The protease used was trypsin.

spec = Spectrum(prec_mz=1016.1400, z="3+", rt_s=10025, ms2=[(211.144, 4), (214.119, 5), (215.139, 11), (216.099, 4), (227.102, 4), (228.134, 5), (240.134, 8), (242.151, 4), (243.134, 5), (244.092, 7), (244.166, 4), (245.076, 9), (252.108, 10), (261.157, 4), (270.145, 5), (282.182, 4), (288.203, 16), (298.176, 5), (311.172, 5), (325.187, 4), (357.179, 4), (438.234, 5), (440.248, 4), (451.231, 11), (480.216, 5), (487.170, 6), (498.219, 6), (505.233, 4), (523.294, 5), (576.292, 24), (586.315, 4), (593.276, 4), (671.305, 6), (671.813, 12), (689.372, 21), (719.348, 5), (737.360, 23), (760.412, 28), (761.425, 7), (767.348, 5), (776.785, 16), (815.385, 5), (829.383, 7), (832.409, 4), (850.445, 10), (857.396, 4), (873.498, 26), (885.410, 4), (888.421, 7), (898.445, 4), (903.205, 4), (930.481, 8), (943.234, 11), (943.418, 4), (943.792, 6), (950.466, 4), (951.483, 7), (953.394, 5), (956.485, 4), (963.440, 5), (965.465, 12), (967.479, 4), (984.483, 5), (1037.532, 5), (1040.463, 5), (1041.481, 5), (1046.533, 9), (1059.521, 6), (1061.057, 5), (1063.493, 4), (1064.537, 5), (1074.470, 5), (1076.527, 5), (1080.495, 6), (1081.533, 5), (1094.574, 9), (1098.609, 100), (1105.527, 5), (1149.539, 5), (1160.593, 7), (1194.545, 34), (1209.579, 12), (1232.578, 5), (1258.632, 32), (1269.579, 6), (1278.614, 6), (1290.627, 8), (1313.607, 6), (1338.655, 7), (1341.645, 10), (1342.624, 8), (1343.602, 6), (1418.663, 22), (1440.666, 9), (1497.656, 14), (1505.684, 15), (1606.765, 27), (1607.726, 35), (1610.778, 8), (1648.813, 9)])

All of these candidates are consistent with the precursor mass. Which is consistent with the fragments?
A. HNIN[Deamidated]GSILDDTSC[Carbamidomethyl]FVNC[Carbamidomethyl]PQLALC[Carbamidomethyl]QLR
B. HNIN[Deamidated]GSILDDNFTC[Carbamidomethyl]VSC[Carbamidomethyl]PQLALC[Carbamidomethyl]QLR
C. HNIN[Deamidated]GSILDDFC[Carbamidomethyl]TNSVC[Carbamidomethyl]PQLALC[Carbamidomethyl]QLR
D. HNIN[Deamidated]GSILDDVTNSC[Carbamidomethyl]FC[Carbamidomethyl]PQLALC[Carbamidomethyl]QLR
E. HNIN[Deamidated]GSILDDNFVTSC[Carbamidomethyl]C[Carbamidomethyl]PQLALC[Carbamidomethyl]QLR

The answer is E, HNIN[Deamidated]GSILDDNFVTSC[Carbamidomethyl]C[Carbamidomethyl]PQLALC[Carbamidomethyl]QLR. Counting the matched b and y ions gives 15 for A, 17 for B, 15 for C, 15 for D and 21 for E.

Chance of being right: 0.95
Fragment ions:
228.134 → internal-NI
242.151 → internal-QL
252.108 → b2
288.203 → y2
480.216 → b4
576.292 → y4
671.305 → b12 2+
689.372 → y5
719.348 → b7-H2O
737.360 → b7
760.412 → y6
850.445 → b8
873.498 → y7
965.465 → b9
1041.481 → y17 2+
1080.495 → b10
1098.609 → y9
1194.545 → b11
1258.632 → y10
1341.645 → y23 2+
1418.663 → y11
1440.666 → b13
1505.684 → y12
1606.765 → y13